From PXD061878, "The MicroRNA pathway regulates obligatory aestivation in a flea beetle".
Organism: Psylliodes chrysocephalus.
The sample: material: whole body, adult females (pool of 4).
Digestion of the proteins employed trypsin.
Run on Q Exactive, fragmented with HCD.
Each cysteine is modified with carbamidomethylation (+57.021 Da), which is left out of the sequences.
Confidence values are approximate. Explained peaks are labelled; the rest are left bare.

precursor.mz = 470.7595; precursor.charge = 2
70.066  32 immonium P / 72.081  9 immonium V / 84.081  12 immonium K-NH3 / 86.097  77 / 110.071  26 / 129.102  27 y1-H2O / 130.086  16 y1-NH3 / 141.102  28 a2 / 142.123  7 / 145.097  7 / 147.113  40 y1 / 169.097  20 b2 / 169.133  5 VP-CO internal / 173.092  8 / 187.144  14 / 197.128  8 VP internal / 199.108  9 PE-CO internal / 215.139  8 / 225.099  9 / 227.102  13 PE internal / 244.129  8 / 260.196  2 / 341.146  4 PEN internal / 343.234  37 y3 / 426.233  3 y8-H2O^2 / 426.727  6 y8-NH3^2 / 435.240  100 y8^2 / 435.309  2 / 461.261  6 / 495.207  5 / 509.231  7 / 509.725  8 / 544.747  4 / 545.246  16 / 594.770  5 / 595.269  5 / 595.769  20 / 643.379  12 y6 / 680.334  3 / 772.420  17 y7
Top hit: APENSVPVK
Estimated probability: 0.99
Competing matches: none close
Mods: none
Bond coverage: 5 of 8
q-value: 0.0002
Protein match: Cold-shock domain-containing protein (PSYICH_LOCUS6007, A0A9P0CRX9)
Residues: 282-290
Residues the ladder does not order: N4-V6, P7-V8